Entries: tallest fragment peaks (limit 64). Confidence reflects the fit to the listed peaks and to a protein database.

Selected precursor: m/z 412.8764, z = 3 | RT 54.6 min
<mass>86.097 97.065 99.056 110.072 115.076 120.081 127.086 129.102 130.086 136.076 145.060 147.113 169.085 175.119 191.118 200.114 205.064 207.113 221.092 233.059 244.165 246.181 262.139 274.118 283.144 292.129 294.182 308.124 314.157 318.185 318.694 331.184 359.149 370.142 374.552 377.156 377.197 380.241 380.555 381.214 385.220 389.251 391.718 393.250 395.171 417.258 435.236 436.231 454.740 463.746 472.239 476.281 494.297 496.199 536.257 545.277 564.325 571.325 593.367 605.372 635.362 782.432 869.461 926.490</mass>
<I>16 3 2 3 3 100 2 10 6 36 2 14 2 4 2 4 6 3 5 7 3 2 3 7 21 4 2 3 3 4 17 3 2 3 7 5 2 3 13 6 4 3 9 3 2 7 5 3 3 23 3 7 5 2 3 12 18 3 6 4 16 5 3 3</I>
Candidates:
1. FYGSFAFNRK: 0.99
Theoretical neutral mass: 1235.6087 Da
Matched intensity: 64%
Bond coverage: 8 of 9
Source protein: Transcription initiation factor TFIID subunit 2 (TAF2, Q6P1X5)
Species: Homo sapiens
Measured neutral mass: 1235.607 Da
Residues the ladder does not order: N8-R9
Interpreted peaks: 120.081 is Imm-F; 129.102 is y1-H2O; 130.086 is y1-NH3; 136.076 is Imm-Y; 145.060 is int. GS; 147.113 is y1; 221.092 is int. YG; 274.118 is int. GSF-H2O; 283.144 is a2; 292.129 is int. GSF; 308.124 is int. YGS; 318.185 is y5 2+; 391.718 is y6 2+; 417.258 is y3; 435.236 is y7 2+; 454.740 is y8-H2O 2+; 463.746 is y8 2+; 545.277 is y9 2+; 564.325 is y4; 635.362 is y5; 782.432 is y6; 869.461 is y7; 926.490 is y8

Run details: Sample: Homo sapiens. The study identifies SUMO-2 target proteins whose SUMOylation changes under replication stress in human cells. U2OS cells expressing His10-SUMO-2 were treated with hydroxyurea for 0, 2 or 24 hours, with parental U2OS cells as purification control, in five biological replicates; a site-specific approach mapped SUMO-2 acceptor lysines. Recorded for this sample: strain: U2OS; treatment: hydroxyurea; time: 24 h; extract: His10-SUMO-2 conjugate purification (denaturing). Proteins were subjected to digestion with trypsin. The method of fragmentation was HCD.